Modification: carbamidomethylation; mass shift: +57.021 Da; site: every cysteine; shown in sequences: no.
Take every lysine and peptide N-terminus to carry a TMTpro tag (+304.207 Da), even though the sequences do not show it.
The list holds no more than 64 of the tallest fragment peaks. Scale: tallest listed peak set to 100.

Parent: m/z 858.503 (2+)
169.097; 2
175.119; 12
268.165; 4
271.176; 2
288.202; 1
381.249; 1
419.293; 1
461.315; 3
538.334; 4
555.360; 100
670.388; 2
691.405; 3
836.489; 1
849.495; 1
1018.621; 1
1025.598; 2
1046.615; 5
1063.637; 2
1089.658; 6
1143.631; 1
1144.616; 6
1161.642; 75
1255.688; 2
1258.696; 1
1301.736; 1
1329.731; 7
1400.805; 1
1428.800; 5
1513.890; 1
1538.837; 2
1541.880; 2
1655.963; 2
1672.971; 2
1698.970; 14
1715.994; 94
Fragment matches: y1 (175.12), y2 (288.20), y5 (555.36), y6 (670.39), y9 (1025.60), y11 (1255.69), b1 (461.32), b3 (691.41), b6 (1046.62), b7 (1161.64), b8 (1258.70), b9 (1329.73), b10 (1428.80), b11 (1541.88), y2-NH3 (271.18), y5-NH3 (538.33), b7-H2O (1143.63), b7-NH3 (1144.62), a6 (1018.62), a9 (1301.74), a10 (1400.81), a11 (1513.89), p-H2O(2+) (849.50), p (1715.99), PA internal (169.10), PAV internal (268.17), PAVI internal (381.25)
Candidate peptides:
1) RTELIEDPAVIR, 99%
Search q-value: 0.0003; From protein: NADH dehydrogenase [ubiquinone] 1 beta subcomplex subunit 4 (NDUFB4, A0A9F2N3P7); Location: 63-74; Protein's organism: Python bivittatus; Neutral mass: 1714.991 Da; Stretches of unproven order: T2-E3, L4-E6

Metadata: The biological source of the sample is Python bivittatus. Experimental condition: material: heart ventricle tissue; mixed: pooled feeding timepoints (TMT multiplex). Protein cleavage by trypsin. Measurements were performed with Q Exactive HF-X as the instrument. Fragments with a clear isotope pattern were recalculated as singly charged ions.